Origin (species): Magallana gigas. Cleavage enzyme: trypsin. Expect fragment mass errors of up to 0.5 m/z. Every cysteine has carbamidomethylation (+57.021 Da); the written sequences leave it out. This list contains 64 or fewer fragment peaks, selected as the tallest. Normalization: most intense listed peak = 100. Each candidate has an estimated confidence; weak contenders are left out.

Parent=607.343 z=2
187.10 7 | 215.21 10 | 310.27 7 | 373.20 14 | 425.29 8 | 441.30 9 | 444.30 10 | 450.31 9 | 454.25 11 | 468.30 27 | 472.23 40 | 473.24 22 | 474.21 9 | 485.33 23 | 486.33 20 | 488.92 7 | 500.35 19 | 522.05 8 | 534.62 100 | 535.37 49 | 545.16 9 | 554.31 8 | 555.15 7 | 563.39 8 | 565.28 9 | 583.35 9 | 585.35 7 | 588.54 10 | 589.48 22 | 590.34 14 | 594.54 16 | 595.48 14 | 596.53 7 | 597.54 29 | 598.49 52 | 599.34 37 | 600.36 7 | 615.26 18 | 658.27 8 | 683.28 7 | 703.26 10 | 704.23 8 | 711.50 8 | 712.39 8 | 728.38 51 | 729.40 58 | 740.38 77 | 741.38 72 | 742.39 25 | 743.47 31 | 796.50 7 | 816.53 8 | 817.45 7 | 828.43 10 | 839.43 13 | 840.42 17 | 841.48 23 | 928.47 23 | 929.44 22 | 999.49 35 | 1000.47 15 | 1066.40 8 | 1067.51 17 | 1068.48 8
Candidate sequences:
  TLASLENPLQK, probability 99%
Explained intensity: 36% | Bonds covered: 7 of 10 | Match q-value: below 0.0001 | Precursor neutral mass: 1212.671 Da | Order taken from the database: T1-L2, P8-Q10
Identified fragments: 187.10 a2, 215.21 b2, 373.20 b4, 468.30 b5-H2O or y4-NH3, 485.33 y4, 500.35 y9^2+, 598.49 precursor-H2O^2+, 599.34 y5, 600.36 y5 isotope, 615.26 b6, 712.39 b7-NH3, 728.38 y6, 729.40 b7, 841.48 y7, 928.47 y8, 999.49 y9, 1000.47 y9 isotope, 1067.51 b10, 1068.48 b10 isotope